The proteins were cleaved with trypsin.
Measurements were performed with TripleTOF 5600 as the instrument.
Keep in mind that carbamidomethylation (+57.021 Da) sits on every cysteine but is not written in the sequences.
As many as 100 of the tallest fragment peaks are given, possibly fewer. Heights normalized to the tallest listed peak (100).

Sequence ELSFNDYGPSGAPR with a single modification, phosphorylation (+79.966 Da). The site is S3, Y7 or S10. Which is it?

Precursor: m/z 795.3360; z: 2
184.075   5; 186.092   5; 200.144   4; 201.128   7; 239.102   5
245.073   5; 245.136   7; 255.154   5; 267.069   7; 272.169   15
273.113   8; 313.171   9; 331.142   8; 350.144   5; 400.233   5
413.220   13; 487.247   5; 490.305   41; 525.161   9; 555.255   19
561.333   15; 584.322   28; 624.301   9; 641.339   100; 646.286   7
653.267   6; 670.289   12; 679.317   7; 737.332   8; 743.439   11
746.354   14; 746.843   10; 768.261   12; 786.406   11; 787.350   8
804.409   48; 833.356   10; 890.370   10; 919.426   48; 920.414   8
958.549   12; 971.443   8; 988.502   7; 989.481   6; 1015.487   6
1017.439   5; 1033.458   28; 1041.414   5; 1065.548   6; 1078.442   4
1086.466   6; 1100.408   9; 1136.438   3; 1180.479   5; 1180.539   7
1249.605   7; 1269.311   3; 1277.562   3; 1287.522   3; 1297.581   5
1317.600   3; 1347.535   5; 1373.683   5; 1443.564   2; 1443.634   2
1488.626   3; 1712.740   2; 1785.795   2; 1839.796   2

Modification at S3 explains y8 at 804.409, y9 at 919.426 and y10 at 1033.458; modification at Y7 does not. S3, not S10, is consistent with y7 at 641.339, y8 at 804.409 and y9 at 919.426. Site = S3; peptide = ELS[Phospho]FNDYGPSGAPR.

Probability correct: 0.99
Assigned peaks: y2 (272.169), y4 (400.233), y6 (584.322), y7 (641.339), y8 (804.409), y9 (919.426), y10 (1033.458), y11 (1180.539), y12 (1347.535), y7-NH3 (624.301), b6-H2O (768.261), b13-H3PO4 (1317.600), precursor-H3PO4^2 (746.354)